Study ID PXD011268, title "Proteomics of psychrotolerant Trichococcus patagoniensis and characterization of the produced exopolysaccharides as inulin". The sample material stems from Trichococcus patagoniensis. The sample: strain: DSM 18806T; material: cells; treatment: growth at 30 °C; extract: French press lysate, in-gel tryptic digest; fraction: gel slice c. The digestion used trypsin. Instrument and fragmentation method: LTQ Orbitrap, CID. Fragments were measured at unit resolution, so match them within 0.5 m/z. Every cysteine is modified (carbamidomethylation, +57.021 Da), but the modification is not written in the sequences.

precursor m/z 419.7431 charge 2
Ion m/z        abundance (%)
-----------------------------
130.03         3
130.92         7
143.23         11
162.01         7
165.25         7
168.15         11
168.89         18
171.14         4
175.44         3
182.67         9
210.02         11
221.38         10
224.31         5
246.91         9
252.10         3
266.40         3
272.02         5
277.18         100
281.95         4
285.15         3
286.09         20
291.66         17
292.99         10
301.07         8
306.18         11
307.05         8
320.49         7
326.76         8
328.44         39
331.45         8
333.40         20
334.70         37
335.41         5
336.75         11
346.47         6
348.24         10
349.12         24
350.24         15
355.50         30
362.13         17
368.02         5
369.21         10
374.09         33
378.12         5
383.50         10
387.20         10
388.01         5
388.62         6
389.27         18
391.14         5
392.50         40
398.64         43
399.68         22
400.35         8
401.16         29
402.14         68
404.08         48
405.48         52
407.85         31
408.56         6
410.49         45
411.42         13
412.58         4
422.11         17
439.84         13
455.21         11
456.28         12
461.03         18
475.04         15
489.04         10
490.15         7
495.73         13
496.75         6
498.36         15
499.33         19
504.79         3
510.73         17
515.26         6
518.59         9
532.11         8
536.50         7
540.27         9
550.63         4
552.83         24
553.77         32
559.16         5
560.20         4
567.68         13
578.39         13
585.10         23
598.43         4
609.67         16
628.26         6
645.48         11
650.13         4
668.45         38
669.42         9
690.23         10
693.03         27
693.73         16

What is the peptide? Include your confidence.
  GLDPIAPR - 95%

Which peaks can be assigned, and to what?
ion	m/z
y4	456.28
y5^2+	277.18
y6	668.45
y6^2+	334.70
b2	171.14
b3	286.09
a2	143.23
p-H2O^2+	410.49
y6 M+1	669.42

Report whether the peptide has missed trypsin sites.
No.

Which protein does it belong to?
Citrate synthase (C8U37_101224, A0A2T5IRC6), residues 141 to 148.